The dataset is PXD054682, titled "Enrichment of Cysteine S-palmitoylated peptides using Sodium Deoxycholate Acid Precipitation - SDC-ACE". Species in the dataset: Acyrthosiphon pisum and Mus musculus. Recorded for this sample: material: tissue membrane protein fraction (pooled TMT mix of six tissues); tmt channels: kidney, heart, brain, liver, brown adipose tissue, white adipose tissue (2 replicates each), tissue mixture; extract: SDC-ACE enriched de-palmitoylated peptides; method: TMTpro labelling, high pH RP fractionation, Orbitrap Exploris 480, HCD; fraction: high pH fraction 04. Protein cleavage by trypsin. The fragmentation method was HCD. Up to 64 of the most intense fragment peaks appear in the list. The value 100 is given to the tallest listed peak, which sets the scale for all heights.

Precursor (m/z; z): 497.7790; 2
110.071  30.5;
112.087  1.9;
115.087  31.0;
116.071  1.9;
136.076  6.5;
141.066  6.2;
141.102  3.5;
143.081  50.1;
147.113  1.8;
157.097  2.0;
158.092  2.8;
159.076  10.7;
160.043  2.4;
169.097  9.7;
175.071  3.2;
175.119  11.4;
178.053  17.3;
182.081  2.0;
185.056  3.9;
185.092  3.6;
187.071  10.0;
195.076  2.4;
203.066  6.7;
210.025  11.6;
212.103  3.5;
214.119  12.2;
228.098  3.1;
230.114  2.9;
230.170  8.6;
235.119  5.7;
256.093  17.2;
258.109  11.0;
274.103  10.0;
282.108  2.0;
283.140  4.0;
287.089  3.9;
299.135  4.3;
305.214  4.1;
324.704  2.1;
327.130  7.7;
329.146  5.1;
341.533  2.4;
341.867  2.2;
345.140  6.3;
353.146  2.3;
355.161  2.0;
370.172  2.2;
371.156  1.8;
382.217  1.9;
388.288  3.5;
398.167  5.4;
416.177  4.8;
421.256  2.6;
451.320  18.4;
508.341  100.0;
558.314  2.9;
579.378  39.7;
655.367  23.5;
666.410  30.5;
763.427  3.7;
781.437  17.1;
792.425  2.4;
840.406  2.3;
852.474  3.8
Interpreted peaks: y1 +K[+304.2071] 451.32, y2 +G 508.34, y3 +A 579.38, y4 +S 666.41, y5 +D 781.44, y6 +A 852.47, b2 +AA 143.08, b3 +A 214.12, b4 +D 329.15, b5 +S 416.18, y4-H2O^2+ 324.70, y5-H2O 763.43, y5-H2O^2+ 382.22, b5-H2O 398.17, a2 115.09, SA-H2O internal 141.07, SA internal 159.08, DS-CO internal 175.07, DS-H2O internal 185.06, AD internal 187.07, DS internal 203.07, ADS-H2O internal 256.09, AAD internal 258.11, ADS internal 274.10, AADS internal 345.14, tag ion 305.21
Call: AAADSAGK[+304.2071]
Match confidence: confident
Could also be: none close
PTMs: a TMTpro tag on K8; Chemical formula: C35[13C]7H72N10[15N]2O15; Precursor mass error: +1.9 ppm; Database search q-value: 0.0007; From protein: Ankyrin-2 (Ank2, Q8C8R3); Protein positions: 587-594; Species: Mus musculus; Measured neutral mass: 993.543 Da; Order not shown by the fragments: none